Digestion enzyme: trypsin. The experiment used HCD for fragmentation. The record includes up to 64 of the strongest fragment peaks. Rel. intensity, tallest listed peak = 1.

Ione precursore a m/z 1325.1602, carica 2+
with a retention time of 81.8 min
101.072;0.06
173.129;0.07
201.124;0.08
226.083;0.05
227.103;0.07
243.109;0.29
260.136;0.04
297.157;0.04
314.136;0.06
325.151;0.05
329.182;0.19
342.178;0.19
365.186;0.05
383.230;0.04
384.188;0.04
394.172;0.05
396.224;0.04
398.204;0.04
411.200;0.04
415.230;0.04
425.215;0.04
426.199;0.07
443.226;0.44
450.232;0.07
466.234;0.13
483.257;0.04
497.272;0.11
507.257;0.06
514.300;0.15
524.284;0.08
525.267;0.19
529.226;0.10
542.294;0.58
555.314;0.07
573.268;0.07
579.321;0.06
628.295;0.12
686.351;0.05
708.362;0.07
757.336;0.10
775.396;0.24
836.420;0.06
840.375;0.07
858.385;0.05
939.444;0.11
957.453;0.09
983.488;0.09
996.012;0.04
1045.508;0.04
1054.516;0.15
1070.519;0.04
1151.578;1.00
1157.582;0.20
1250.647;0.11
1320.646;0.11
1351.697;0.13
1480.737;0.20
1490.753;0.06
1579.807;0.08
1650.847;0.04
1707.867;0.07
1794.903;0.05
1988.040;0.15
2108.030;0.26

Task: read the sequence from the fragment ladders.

The precursor's neutral mass is 2648.306 Da, given m/z 1325.1602 and charge 2+.

Beginning at water plus a proton (19.018), read the y ions from the C-terminus:
y 365.186: +346.168 = a gap, not read here
y 466.234: +101.048 = T
y 579.321: +113.087 = L/I
y 708.362: +129.041 = E
y 836.420: +128.058 = Q
y 983.488: +147.068 = F
y 1151.578: +168.090 = possibly A + P (order not shown)
y 1250.647: +99.069 = V
y 1351.697: +101.050 = T
y 1480.737: +129.040 = E
y 1579.807: +99.070 = V
y 1650.847: +71.040 = A
y 1707.867: +57.020 = G
y 1794.903: +87.036 = S
y 2108.030: +313.127 = a gap, not read here
Beyond the last y ion, up to the whole peptide (MH+): 541.28 = a gap, not read here

b series, N-terminal residue first, counted from a proton (1.007):
b2 201.124: +200.117 = possibly L/I + S, or T + V (order not shown)
b3 329.182: +128.058 = Q
b4 443.226: +114.044 = N
b5 542.294: +99.068 = V
b 1070.519: +528.225 = a gap, not read here

The steps fix <200.117>QNV<313.127>SGAVETV<168.090>FQELT<346.168>, where a mass stands for residues that they leave open. Read L as L or I.

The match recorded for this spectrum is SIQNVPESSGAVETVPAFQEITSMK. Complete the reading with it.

200.117 = SI (calculated 200.116)
313.127 = PES (calculated 313.127)
168.090 = PA (calculated 168.090)
346.168 = SMK (calculated 346.167)
Its calculated mass is 2648.300 Da, and the precursor gives 2648.306.

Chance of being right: 0.99
Peak labels: 101.072 (imm Q), 173.129 (a2), 201.124 (b2), 227.103 (internal PE), 243.109 (internal QN), 314.136 (internal PES), 329.182 (b3), 342.178 (internal QNV), 365.186 (y3), 415.230 (a4), 425.215 (b4-H2O), 426.199 (b4-NH3), 443.226 (b4), 466.234 (y4), 514.300 (a5), 524.284 (b5-H2O), 525.267 (b5-NH3), 529.226 (internal PESSGA), 542.294 (b5), 573.268 (internal PAFQE), 579.321 (y5), 686.351 (internal PAFQEI), 708.362 (y6), 836.420 (y7), 983.488 (y8), 1045.508 (y20-H2O++), 1070.519 (b11), 1151.578 (y10), 1250.647 (y11), 1351.697 (y12), 1480.737 (y13), 1579.807 (y14), 1650.847 (y15), 1707.867 (y16), 1794.903 (y17), 2108.030 (y20)